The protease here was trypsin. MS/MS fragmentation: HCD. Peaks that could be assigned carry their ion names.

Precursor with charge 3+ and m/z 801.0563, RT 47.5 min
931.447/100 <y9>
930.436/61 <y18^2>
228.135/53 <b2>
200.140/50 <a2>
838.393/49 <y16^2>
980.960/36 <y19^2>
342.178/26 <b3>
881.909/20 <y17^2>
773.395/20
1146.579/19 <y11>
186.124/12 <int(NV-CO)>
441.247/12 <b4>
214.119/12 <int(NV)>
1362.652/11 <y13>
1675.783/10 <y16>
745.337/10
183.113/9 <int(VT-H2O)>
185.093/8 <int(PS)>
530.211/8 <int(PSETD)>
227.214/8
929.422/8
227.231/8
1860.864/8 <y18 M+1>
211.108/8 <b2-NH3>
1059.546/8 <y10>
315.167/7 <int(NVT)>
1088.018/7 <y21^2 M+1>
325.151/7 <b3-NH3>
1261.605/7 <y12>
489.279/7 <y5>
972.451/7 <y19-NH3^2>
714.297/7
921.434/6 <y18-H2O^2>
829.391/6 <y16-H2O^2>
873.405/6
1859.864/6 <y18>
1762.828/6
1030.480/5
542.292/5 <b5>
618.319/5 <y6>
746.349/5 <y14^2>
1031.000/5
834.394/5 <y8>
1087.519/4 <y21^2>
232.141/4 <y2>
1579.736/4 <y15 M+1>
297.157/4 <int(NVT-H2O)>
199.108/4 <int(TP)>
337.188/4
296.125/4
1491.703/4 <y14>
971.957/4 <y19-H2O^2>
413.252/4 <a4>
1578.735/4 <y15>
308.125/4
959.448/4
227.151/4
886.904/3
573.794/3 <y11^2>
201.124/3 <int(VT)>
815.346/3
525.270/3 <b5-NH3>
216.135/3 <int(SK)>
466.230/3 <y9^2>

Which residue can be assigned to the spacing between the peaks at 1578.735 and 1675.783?
Spacing 97.048 -> proline (P), residue mass 97.053.

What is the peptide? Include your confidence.
NLNVTPSPSETDSKPSEESGIGR
How sure: 99%

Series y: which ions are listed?
y2, y5, y6, y8, y9, y10, y11, y12, y13, y14, y15, y16, y17, y18, y19 and y21.

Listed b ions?
b2, b3, b4 and b5.

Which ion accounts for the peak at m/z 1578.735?
The m/z 1578.735 peak is y15, meaning the last 15 residues (SETDSKPSEESGIGR), charge 1+.

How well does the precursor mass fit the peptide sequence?
The theoretical value, m/z 801.0541, yields a relative error of +2.7 ppm.